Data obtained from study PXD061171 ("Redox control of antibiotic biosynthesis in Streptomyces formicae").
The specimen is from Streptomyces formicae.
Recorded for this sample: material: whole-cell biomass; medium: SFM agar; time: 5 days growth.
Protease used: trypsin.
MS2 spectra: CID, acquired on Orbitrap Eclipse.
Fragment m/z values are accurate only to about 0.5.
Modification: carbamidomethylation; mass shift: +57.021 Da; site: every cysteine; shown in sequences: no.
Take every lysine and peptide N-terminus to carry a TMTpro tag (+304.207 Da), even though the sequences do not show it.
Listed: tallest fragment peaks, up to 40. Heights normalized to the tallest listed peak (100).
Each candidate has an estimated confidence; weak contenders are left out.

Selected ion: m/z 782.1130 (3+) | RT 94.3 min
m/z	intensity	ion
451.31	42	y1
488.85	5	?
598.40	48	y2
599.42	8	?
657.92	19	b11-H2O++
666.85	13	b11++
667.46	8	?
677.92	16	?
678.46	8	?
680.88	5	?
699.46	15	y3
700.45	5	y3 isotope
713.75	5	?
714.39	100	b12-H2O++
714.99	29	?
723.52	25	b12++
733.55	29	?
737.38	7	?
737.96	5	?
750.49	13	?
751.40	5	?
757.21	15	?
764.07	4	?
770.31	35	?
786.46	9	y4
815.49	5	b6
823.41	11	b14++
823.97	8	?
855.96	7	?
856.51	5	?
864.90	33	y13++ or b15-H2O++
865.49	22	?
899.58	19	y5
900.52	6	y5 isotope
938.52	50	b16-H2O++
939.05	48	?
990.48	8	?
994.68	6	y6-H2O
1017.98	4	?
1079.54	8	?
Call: IAAGVVDEDGTILSTFK (firm, 99%)
Modified residues: only the fixed ones; Calculated monoisotopic mass: 2343.3183 Da; Share of listed intensity explained: 57%; Bond coverage: 7 of 16; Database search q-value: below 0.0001; Protein's organism: Streptomyces formicae; Measured neutral mass: 2343.317 Da